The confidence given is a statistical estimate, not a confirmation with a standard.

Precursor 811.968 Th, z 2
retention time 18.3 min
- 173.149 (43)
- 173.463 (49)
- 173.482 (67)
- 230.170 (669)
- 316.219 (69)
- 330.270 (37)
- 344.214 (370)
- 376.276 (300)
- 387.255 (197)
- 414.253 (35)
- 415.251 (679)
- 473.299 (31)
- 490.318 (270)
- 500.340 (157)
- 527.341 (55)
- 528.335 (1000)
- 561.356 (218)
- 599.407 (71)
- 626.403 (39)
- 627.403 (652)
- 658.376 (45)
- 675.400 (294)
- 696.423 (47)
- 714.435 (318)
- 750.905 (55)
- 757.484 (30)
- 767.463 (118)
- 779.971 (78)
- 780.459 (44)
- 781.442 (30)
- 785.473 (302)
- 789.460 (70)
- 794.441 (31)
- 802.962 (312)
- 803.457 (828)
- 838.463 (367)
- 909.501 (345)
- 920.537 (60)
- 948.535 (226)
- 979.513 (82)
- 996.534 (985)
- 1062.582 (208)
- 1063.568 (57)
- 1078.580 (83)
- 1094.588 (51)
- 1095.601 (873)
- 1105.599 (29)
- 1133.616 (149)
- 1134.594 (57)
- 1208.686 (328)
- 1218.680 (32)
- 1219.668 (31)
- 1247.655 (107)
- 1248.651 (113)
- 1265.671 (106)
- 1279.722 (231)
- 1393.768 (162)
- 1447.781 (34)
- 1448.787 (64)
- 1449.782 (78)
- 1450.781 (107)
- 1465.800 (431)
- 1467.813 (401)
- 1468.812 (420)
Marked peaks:
528.335 b3
996.534 y7
1095.601 y8
803.457 precursor-NH3 2+
415.251 b2
230.170 cleaved tag
627.403 b4
344.214 b1
838.463 y5
909.501 y6
1208.686 y9
714.435 b5
802.962 precursor-H2O 2+
785.473 b6
376.276 y1
675.400 y4
490.318 y2
1279.722 y10
948.535 b7
561.356 y3
1062.582 b8
387.255 a2
500.340 a3
1133.616 b9
767.463 b6-H2O
1248.651 b10 isotope
1247.655 b10
1078.580 y8-NH3
979.513 y7-NH3
599.407 a4
316.219 a1
920.537 a7
696.423 b5-H2O
658.376 y4-NH3
1219.668 a10
Call: (+229.16)-NAIVSAYNANK(+229.16) (prob. 0.99)
Intensity explained: 80%
Bonds covered: 10 of 10
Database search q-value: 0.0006
Protein: Flagellar associated protein (CHLRE_02g081050v5, A0A2K3E0J7)
Protein positions: 226-236
Protein's organism: Chlamydomonas reinhardtii
Observed mass: 1621.921 Da
Termini: one end was not made by the enzyme
Residues the ladder does not order: none

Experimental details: Source species: Chlamydomonas reinhardtii. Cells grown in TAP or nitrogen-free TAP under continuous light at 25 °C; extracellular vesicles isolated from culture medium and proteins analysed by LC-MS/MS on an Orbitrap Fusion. Experimental condition: material: extracellular vesicles from culture medium. Protease used: trypsin. Spectra from Orbitrap Fusion, fragmentation method HCD.